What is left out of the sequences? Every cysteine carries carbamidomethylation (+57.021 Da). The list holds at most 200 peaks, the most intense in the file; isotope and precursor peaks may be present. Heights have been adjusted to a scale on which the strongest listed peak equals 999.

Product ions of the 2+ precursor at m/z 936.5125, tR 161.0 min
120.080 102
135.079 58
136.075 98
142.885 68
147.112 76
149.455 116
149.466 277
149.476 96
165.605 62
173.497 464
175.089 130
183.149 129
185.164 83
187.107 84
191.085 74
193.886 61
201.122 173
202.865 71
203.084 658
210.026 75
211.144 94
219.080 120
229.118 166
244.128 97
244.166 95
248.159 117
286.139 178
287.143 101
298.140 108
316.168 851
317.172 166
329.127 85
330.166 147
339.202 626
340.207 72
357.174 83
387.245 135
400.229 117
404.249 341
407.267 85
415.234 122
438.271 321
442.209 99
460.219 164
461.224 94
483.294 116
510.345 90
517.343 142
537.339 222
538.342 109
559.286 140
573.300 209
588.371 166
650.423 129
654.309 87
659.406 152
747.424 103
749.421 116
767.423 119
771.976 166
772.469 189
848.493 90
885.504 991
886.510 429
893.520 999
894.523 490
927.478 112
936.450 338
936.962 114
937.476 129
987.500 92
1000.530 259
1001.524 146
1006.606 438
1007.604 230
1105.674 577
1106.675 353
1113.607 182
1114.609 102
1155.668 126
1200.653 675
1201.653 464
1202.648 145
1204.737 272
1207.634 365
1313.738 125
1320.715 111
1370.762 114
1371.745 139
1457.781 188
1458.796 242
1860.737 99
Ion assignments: 147.112 [y1] | 248.159 [y2] | 404.249 [y4] | 517.343 [y5] | 588.371 [y6] | 659.406 [y7] | 885.504 [y9] | 1000.530 [y10] | 1113.607 [y11] | 1200.653 [y12] | 1313.738 [y13] | 1370.762 [y14] | 1457.781 [y15] | 203.084 [b2] | 316.168 [b3] | 415.234 [b4] | 559.286 [b6] | 987.500 [b10] | 175.089 [a2] | 244.128 [int. VSG] | 298.140 [int. PEA] | 317.172 [b3 isotope] | 886.510 [y9 isotope] | 1114.609 [y11 isotope] | 1201.653 [y12 isotope] | 1202.648 [y12 2nd isotope] | 1458.796 [y15 isotope]
What it could be:
1. MALVSGISLDPEAAIGVTK | 0.99
PTMs: none; Formula: C82H142N20O27S; Precursor mass error: +1.6 ppm; Explained intensity: 38%; Order taken from the database: M1-A2, P11-E12, G16-V17
Probably co-isolated: DITPLQVVLPNTALHLK [z=2] - 229.118 [b2] | 330.166 [b3] | 767.423 [b7] | 893.520 [y8] | 1006.606 [y9] | 1105.674 [y10] | 1204.737 [y11]

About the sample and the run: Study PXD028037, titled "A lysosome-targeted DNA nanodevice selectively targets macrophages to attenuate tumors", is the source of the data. The biological material was derived from Mus musculus. Peptides were produced with trypsin as the protease. Instrument: Orbitrap Fusion Lumos, HCD.